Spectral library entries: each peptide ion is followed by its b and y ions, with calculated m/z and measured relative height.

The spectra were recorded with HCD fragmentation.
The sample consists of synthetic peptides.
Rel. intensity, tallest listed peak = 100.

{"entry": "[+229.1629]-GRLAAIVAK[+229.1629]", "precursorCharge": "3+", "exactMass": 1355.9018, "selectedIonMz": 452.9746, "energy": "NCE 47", "msms": [[447.3128, 100, "y2"], [376.2757, 64, "y1"], [222.1500, 59, "b2^2"], [349.7292, 53, "b5^2"], [546.3813, 51, "y3"], [698.4510, 41, "b5"], [627.4139, 29, "b4"], [314.2106, 26, "b4^2"], [401.2734, 26, "y6^2"], [406.2712, 24, "b6^2"], [811.5352, 17, "b6"], [443.2928, 14, "b2"], [287.1917, 12, "b1"], [278.6920, 9, "b3^2"], [659.4653, 9, "y4"], [455.8054, 7, "b7^2"], [556.3768, 5, "b3"], [730.5024, 5, "y5"], [801.5396, 4, "y6"], [910.6036, 4, "b7"]]}

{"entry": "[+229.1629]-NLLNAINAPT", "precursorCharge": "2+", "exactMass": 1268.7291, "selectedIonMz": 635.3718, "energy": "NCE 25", "msms": [[217.1183, 100, "y2"], [1053.6254, 52, "b8"], [755.4613, 24, "b5"], [868.5453, 20, "b6"], [982.5883, 18, "b7"], [288.1554, 10, "y3"], [684.4242, 8, "b4"], [570.3813, 4, "b3"], [402.1983, 2, "y4"], [457.2972, 2, "b2"]]}

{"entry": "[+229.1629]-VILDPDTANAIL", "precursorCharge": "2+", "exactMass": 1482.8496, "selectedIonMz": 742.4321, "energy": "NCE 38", "msms": [[670.4337, 100, "b4"], [882.5134, 21, "b6"], [555.4067, 14, "b3"], [442.3227, 11, "b2"], [329.2386, 8, "b1"], [245.1860, 5, "y2"], [983.5611, 5, "b7"], [1054.5981, 5, "b8"], [1168.6411, 3, "b9"], [1239.6782, 2, "b10"]]}

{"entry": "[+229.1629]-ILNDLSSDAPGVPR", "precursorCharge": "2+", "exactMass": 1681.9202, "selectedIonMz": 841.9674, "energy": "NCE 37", "msms": [[596.3515, 100, "y6"], [343.2543, 41, "b1"], [685.4082, 36, "b4"], [1087.5833, 25, "b8"], [272.1717, 19, "y2"], [998.5266, 17, "y10"], [456.3383, 16, "b2"], [525.3143, 16, "y5"], [1340.6804, 11, "y13"], [175.1190, 8, "y1"], [570.3813, 8, "b3"], [798.4922, 8, "b5"], [1158.6204, 8, "b9"], [1227.5964, 7, "y12"], [885.4424, 5, "y9"], [428.2616, 4, "y4"], [1113.5535, 4, "y11"], [1312.6946, 3, "b11"], [371.2401, 2, "y3"], [711.3784, 2, "y7"], [972.5563, 2, "b7"], [1411.7631, 2, "b12"]]}

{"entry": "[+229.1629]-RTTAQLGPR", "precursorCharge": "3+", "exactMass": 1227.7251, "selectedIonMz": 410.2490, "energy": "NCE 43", "msms": [[394.2348, 100, "b5^2"], [329.1932, 96, "y3"], [175.1190, 93, "y1"], [442.2773, 79, "y4"], [272.1717, 36, "y2"], [570.3358, 32, "y5"], [479.2876, 30, "b7^2"], [330.2055, 24, "b4^2"], [641.3729, 20, "y6"], [659.4038, 20, "b4"], [787.4623, 19, "b5"], [742.4206, 18, "y7"], [193.6393, 16, "b1^2"], [843.4683, 14, "y8"], [450.7769, 12, "b6^2"], [294.6870, 9, "b3^2"], [244.1631, 6, "b2^2"], [588.3667, 6, "b3"], [386.2713, 5, "b1"], [136.5895, 3, "y2^2"], [165.1002, 3, "y3^2"]]}

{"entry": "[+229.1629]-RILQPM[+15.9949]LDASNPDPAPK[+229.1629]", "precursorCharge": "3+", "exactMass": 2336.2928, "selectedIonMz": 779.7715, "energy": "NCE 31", "msms": [[641.4184, 100, "y4"], [473.3285, 70, "y2"], [848.9481, 41, "b13^2"], [742.9083, 34, "b11^2"], [853.4981, 27, "y6"], [606.8522, 23, "b8^2"], [321.2128, 20, "y4^2"], [427.2527, 15, "y6^2"], [740.4980, 13, "b4"], [685.8868, 12, "b10^2"], [1484.8093, 11, "b11"], [237.1679, 7, "y2^2"], [544.3656, 7, "y3"], [756.4453, 7, "y5"], [492.7967, 5, "b6^2"], [791.4346, 5, "b12^2"], [376.2757, 4, "y1"], [932.9930, 4, "b15^2"], [1125.6101, 4, "y9"], [370.7527, 3, "b4^2"], [484.2741, 3, "y7^2"], [549.3387, 3, "b7^2"], [612.4395, 3, "b3"], [967.5410, 3, "y7"], [1054.5730, 3, "y8"], [1212.6971, 3, "b8"], [1283.7343, 3, "b9"], [1370.7664, 3, "b10"], [1696.8889, 3, "b13"], [378.7263, 2, "y5^2"], [799.4083, 2, "y13^2"], [386.2713, 1, "b1"], [419.2790, 1, "b5^2"], [897.4745, 1, "b14^2"], [1097.6703, 1, "b7"], [1240.6371, 1, "y10"]]}

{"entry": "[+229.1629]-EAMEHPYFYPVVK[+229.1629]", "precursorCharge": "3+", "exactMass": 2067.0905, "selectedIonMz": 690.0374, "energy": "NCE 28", "msms": [[671.4653, 100, "y4"], [617.7919, 60, "b8^2"], [699.3235, 48, "b9^2"], [544.2576, 38, "b7^2"], [827.3919, 36, "b5"], [414.1996, 22, "b5^2"], [834.5287, 20, "y5"], [376.2757, 16, "y1"], [621.3602, 14, "y8^2"], [981.5970, 13, "y6"], [336.2363, 11, "y4^2"], [475.3441, 11, "y2"], [462.7260, 7, "b6^2"], [574.4125, 6, "y3"], [417.7680, 4, "y5^2"], [797.3841, 4, "b11^2"], [1144.6604, 3, "y7"], [1241.7131, 3, "y8"], [1397.6398, 3, "b9"]]}

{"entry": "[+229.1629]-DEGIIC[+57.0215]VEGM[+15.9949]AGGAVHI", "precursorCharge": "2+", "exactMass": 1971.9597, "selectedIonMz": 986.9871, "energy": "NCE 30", "msms": [[269.1608, 100, "y2"], [921.4398, 41, "b16^2"], [757.4293, 39, "b5"], [1145.5710, 24, "b8"], [644.3453, 22, "b4"], [1016.5284, 22, "b7"], [345.1971, 19, "b1"], [1704.8135, 18, "b15"], [368.2292, 14, "y3"], [474.2397, 12, "b2"], [553.3093, 11, "y6"], [917.4600, 11, "b6"], [828.4033, 9, "y9"], [1202.5924, 8, "b9"], [1349.6278, 8, "b10"], [531.2612, 7, "b3"], [1605.7450, 7, "b14"], [624.3464, 6, "y7"], [771.3818, 6, "y8"], [1420.6649, 6, "b11"], [439.2664, 5, "y4"], [1329.6290, 5, "y13"], [496.2878, 4, "y5"], [957.4459, 4, "y10"], [1216.5449, 4, "y12"]]}

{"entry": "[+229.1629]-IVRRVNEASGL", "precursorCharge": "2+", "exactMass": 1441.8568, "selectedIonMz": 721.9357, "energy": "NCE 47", "msms": [[343.2543, 100, "b1"], [442.3227, 71, "b2"], [189.1234, 55, "y2"], [132.1019, 49, "y1"], [598.4238, 26, "b3"], [427.3003, 23, "b5^2"], [548.8431, 16, "b7^2"], [484.3218, 14, "b6^2"], [845.4476, 14, "y8"], [276.1554, 12, "y3"], [584.3616, 5, "b8^2"], [656.3884, 5, "b10^2"], [627.8776, 4, "b9^2"], [1100.6171, 4, "y10"]]}

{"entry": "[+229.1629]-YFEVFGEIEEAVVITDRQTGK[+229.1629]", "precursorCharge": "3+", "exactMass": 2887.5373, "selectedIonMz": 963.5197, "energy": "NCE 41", "msms": [[669.3445, 100, "b3"], [1101.5454, 67, "b7"], [768.4130, 61, "b4"], [393.2336, 47, "b1"], [409.7559, 31, "y5^2"], [915.4814, 30, "b5"], [540.3019, 28, "b2"], [972.5028, 28, "b6"], [818.5046, 25, "y5"], [1246.7317, 20, "y9"], [662.4034, 17, "y4"], [1214.6295, 15, "b8"], [1147.6632, 14, "y8"], [433.2972, 13, "y2"], [1416.8372, 13, "y11"], [534.3448, 12, "y3"], [708.9222, 12, "y11^2"], [1034.5792, 12, "y7"], [1061.0731, 12, "y17^2"], [376.2757, 11, "y1"], [1343.6721, 11, "b9"], [1345.8000, 10, "y10"], [1674.9224, 10, "y13"], [773.4435, 8, "y12^2"], [894.5068, 8, "y14^2"], [987.5389, 8, "y16^2"], [1472.7147, 8, "b10"], [1545.8798, 8, "y12"], [1543.7518, 7, "b11"], [837.9648, 6, "y13^2"], [1110.6073, 6, "y18^2"], [673.4037, 5, "y10^2"], [933.5315, 5, "y6"], [1248.6628, 5, "y20^2"], [1788.0065, 5, "y14"], [623.8694, 4, "y9^2"], [1642.8202, 4, "b12"], [517.7932, 3, "y7^2"], [1175.1285, 3, "y19^2"], [1974.0706, 3, "y16"], [959.0281, 2, "y15^2"]]}

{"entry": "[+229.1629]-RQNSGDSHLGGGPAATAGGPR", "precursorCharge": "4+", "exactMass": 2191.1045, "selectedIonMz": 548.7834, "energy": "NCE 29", "msms": [[556.2758, 100, "b8^2"], [465.9024, 70, "b12^3"], [968.4908, 50, "y12"], [558.2994, 42, "y6"], [521.9324, 39, "b14^3"], [629.3365, 38, "y7"], [698.3500, 33, "b12^2"], [371.1862, 28, "b8^3"], [457.2518, 28, "y5"], [444.2303, 26, "b6^2"], [386.2146, 24, "y4"], [797.4265, 23, "y9"], [487.7463, 22, "b7^2"], [700.3737, 22, "y8"], [545.6114, 17, "b15^3"], [427.8881, 16, "b10^3"], [446.8952, 15, "b11^3"], [911.4694, 14, "y11"], [669.8392, 13, "b11^2"], [498.2533, 12, "b13^3"], [399.2169, 11, "y9^2"], [782.3949, 8, "b14^2"], [817.9135, 8, "b15^2"], [175.1190, 7, "y1"], [408.8810, 7, "b9^3"], [541.2911, 7, "y13^2"], [329.1932, 6, "y3"], [612.8177, 6, "b9^2"], [272.1717, 5, "y2"], [653.3365, 5, "y15^2"], [854.4479, 5, "y10"], [279.6534, 4, "y6^2"]]}

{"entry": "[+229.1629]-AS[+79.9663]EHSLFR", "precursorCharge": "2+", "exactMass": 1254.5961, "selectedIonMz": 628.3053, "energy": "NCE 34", "msms": [[175.1190, 100, "y1"], [659.3624, 44, "y5"], [301.2073, 32, "b1"], [788.4050, 24, "y6"], [522.3035, 22, "y4"], [322.1874, 17, "y2"], [435.2714, 12, "y3"], [411.1732, 11, "b5^2"], [468.2057, 9, "b2"], [734.3072, 6, "b4"], [367.6572, 5, "b4^2"], [467.7153, 4, "b6^2"]]}